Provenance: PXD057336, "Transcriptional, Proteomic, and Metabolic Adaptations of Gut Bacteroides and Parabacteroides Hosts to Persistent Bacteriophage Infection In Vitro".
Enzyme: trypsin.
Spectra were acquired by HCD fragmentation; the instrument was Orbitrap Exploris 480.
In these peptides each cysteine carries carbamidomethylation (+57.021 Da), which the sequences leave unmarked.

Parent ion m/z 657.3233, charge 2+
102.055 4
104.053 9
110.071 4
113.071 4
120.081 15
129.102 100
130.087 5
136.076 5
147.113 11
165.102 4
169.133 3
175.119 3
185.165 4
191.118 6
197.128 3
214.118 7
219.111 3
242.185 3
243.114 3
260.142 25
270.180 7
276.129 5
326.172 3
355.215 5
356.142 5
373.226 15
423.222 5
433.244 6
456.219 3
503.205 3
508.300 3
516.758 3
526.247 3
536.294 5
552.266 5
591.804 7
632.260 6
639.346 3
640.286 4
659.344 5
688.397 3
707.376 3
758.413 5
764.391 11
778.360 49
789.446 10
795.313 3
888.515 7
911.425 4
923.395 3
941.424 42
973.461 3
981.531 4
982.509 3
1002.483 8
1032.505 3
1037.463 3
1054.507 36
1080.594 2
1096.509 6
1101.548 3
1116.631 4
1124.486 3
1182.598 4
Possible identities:
1) MKIYPEEFEK, probability 99%
PTMs: none; Mass error: -4.0 ppm; Share of listed intensity explained: 65%; Backbone bonds with an ion: 7 of 9; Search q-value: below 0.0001; Residues whose order the peaks leave open: P5-E6, F8-E9
Fragment matches: 147.113 (y(1)); 423.222 (y(3)); 552.266 (y(4)); 778.360 (y(6)); 941.424 (y(7)); 1054.507 (y(8)); 1182.598 (y(9)); 591.804 (y(9)^2); 260.142 (b(2)); 373.226 (b(3)); 536.294 (b(4)); 129.102 (y(1)-H2O); 130.087 (y(1)-NH3); 243.114 (b(2)-NH3); 355.215 (b(3)-H2O); 356.142 (internal-PEE); 102.055 (immonium E); 104.053 (immonium M); 120.081 (immonium F); 136.076 (immonium Y)
Probable co-eluting peptide: LKDTPTPVEVVTANDIKK (3+), giving 242.185 (b(2)); 688.397 (y(6)); 789.446 (y(7)); 888.515 (y(8)); 1080.594 (b(10)); 1116.631 (y(10))